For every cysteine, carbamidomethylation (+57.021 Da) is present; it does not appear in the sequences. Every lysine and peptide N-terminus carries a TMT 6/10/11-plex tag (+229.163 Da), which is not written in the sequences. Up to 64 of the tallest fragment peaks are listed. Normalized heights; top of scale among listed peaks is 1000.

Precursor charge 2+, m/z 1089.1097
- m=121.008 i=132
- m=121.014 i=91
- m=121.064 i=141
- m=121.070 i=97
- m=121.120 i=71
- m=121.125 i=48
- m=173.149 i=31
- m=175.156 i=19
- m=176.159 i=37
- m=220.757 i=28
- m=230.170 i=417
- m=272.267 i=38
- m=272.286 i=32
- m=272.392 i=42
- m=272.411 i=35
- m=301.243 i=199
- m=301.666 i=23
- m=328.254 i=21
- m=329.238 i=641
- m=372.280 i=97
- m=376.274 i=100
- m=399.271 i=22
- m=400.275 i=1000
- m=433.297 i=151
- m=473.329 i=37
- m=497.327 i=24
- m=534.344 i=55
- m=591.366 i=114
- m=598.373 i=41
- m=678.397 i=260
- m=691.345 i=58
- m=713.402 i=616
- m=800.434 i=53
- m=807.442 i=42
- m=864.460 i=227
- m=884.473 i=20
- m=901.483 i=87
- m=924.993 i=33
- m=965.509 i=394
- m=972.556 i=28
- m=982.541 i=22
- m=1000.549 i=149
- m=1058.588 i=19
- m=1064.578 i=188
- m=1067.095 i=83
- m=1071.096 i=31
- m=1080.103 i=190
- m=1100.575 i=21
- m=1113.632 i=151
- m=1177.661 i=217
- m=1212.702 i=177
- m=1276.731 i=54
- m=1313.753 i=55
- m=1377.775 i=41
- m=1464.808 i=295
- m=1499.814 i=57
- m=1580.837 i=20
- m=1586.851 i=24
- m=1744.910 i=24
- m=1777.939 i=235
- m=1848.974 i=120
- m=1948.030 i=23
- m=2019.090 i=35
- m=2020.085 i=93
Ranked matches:
  VAPTDSTVLVTGESGTGK, probability 0.99
PTMs: only the fixed ones | Formula: C88[13C]8H163N21[15N]2O33 | Share of listed intensity explained: 83% | From protein: AAA family ATPase (DQK91_09810, A0A6P1ZH46) | Location: 25-42 | Precursor neutral mass: 2176.205 Da | Order taken from the database: none
Marked peaks:
m/z 376.274: y1
m/z 433.297: y2
m/z 534.344: y3
m/z 591.366: y4
m/z 678.397: y5
m/z 807.442: y6
m/z 864.460: y7
m/z 965.509: y8
m/z 1064.578: y9
m/z 1177.661: y10
m/z 1276.731: y11
m/z 1377.775: y12
m/z 1464.808: y13
m/z 1777.939: y16
m/z 1848.974: y17
m/z 924.993: y17 2+
m/z 329.238: b1
m/z 400.275: b2
m/z 497.327: b3
m/z 598.373: b4
m/z 713.402: b5
m/z 800.434: b6
m/z 901.483: b7
m/z 1000.549: b8
m/z 1113.632: b9
m/z 1212.702: b10
m/z 1313.753: b11
m/z 1499.814: b13
m/z 1586.851: b14
m/z 1744.910: b16
m/z 982.541: b8-H2O
m/z 301.243: a1
m/z 372.280: a2
m/z 972.556: a8
m/z 1080.103: p-H2O 2+
m/z 230.170: cleaved tag

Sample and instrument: The biological material was derived from Oceanidesulfovibrio marinus. Conditions of this sample: run type: fraction series; strain: CS1; material: cells. enzyme=trypsin. The instrument in this experiment was Q Exactive Plus; ions were fragmented by HCD.